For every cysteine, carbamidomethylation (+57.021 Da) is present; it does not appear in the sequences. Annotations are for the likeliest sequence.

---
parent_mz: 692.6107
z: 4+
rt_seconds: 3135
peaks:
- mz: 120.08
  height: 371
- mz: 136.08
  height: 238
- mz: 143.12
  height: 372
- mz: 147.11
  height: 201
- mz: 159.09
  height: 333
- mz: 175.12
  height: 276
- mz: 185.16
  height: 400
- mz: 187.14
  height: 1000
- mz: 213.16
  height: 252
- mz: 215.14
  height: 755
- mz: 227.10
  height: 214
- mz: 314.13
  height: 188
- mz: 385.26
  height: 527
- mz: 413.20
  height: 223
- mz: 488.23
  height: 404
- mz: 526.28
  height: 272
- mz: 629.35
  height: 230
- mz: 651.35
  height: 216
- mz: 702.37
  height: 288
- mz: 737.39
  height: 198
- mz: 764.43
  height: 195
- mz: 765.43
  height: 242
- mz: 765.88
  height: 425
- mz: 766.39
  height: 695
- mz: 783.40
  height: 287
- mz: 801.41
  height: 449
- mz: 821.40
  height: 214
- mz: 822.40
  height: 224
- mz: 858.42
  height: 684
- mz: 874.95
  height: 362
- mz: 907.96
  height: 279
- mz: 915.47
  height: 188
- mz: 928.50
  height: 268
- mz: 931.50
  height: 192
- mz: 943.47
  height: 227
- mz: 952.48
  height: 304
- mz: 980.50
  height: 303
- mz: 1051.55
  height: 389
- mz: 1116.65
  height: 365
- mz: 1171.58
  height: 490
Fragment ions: 175.12: y1, 629.35: y5, 980.50: y8, 765.88: y14++, 801.41: y15++, 858.42: y16++, 907.96: y17++, 943.47: y18++, 143.12: a2, 314.13: int. PES, 413.20: int. PESV, 120.08: imm. F, 159.09: imm. W, 766.39: y14++ iso1
Match: GLPESVIWAVNAGGEAHVDVHGIHFR (confidence 90%)
Modifications: none
Elemental formula: C125H187N37O35
Calculated monoisotopic mass: 2766.3990 Da
Precursor mass error: +5.3 ppm
Backbone bonds with an ion: 8 of 25
Species: Bos taurus

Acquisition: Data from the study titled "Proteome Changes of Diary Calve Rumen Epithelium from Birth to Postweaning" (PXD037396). Derived from Bos taurus. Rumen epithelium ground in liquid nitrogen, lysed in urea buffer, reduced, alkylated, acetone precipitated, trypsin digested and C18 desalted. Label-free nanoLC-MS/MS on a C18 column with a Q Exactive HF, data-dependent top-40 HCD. Sample conditions: strain: Holstein; material: rumen epithelium. The proteins were cleaved with trypsin. Instrument: Q Exactive HF (fragmentation by HCD).